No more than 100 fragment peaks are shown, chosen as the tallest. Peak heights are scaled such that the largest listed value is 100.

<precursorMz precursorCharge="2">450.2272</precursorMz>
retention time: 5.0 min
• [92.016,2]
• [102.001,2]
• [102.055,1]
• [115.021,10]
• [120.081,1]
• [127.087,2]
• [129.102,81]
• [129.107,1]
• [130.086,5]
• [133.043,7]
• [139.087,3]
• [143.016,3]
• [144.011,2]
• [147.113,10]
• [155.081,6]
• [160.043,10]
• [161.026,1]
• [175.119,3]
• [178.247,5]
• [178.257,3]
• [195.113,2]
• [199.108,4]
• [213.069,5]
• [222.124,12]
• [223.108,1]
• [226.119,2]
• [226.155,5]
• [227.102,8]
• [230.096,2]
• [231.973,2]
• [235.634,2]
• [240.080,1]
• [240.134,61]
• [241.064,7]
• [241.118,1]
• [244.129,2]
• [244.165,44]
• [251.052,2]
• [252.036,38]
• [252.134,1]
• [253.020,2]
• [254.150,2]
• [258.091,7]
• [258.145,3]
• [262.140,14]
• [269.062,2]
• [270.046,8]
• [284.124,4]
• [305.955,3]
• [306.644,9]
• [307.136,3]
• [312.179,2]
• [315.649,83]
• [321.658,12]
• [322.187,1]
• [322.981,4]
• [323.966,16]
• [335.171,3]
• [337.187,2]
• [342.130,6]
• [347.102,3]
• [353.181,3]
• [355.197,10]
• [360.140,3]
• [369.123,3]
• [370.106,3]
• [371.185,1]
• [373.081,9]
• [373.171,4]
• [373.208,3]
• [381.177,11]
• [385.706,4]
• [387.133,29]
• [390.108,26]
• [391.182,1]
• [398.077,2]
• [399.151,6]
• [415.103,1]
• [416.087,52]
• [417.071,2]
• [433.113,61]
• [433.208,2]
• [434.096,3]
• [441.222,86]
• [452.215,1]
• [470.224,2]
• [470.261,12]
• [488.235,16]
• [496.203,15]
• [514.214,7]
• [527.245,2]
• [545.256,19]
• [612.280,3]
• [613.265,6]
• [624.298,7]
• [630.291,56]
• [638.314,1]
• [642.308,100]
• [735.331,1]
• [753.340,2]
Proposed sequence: EKPGPEDK
Probability correct: 99%
PTMs: none; Elemental formula: C38H62N10O15; Calculated monoisotopic mass: 898.4396 Da; Error: +0.3 ppm; Share of listed intensity explained: 44%; Bond coverage: 7 of 7; Source protein: Folate receptor alpha (FOLR1, P15328); Protein's organism: Homo sapiens; Precursor neutral mass: 898.440 Da; Residues the ladder does not order: none
Identified fragments: y6 = 642.308, precursor-H2O++ = 441.222, y1-H2O = 129.102, b2-H2O = 240.134, y5 = 545.256, y4 = 488.235, internal PGPED = 496.203, y2 = 262.140, y6++ = 321.658, internal PGPE = 381.177, b3 = 355.197, y1 = 147.113, y6-H2O = 624.298, internal PED = 342.130, internal GPED = 399.151, y1-NH3 = 130.086, y7++ = 385.706, internal GPE = 284.124, y3-H2O = 373.171, b2 = 258.145, y5-H2O = 527.245, y4-H2O = 470.224, b7 = 753.340, y2-H2O = 244.129, b3-H2O = 337.187, b6 = 638.314, y3 = 391.182, b2-NH3 = 241.118, b7-H2O = 735.331, internal PGP = 252.134, a1 = 102.055

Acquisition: The biological material was derived from Homo sapiens. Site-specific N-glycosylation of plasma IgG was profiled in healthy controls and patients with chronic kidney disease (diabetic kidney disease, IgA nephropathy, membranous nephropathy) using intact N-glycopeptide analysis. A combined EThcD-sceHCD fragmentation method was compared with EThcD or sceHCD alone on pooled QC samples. The sample was digested using trypsin. For these measurements the instrument was Orbitrap Fusion Lumos and fragmentation was done by HCD.